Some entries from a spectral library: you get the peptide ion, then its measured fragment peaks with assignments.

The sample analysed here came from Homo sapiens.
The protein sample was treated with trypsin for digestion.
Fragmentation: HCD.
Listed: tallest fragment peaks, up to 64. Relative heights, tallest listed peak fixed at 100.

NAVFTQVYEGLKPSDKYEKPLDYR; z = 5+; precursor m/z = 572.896
101.072	9	Q immonium
102.056	6	E immonium
113.072	7	?
119.082	6	?
120.081	66	F immonium
129.103	48	?
136.076	47	Y immonium
141.066	12	?
143.118	7	?
158.093	40	a2
175.119	9	y1
176.107	13	?
183.113	6	?
186.087	27	b2
200.140	7	?
201.124	10	LD-28 internal
219.149	16	VF-28 internal
221.129	14	FT-28 internal
226.119	8	?
229.119	6	LD internal
230.114	19	TQ internal
235.144	6	?
240.135	7	?
247.144	6	VF internal
249.124	8	FT internal
265.119	8	YE-28 internal
268.129	6	b3-17
285.156	28	b3
293.114	9	YE internal
329.181	5	TQV internal
332.177	5	y5^2
338.183	100	y2
350.135	9	YEG internal
359.172	6	?
428.214	5	KPSD internal
542.278	5	y8^2
578.549	8	?
578.798	7	?
603.656	12	y15^3
606.326	12	y9^2
646.329	7	?
646.671	8	y16^3
663.346	46	y5
701.026	17	y17^3
701.359	25	y17^3 iso1
734.048	12	y18^3
734.382	19	y18^3 iso1
755.881	32	y12^2
771.061	11	?
776.734	6	y19^3
791.443	8	y6
810.415	7	y20^3
810.751	13	y20^3 iso1
819.927	8	y13^2
848.416	8	?
882.449	8	?
904.982	11	y15^2
920.485	9	y7
932.481	8	?
969.505	5	y16^2
970.005	9	y16^2 iso1
1051.034	13	y17^2
1083.552	6	y8
1173.581	10	?
Estimated confidence: very strong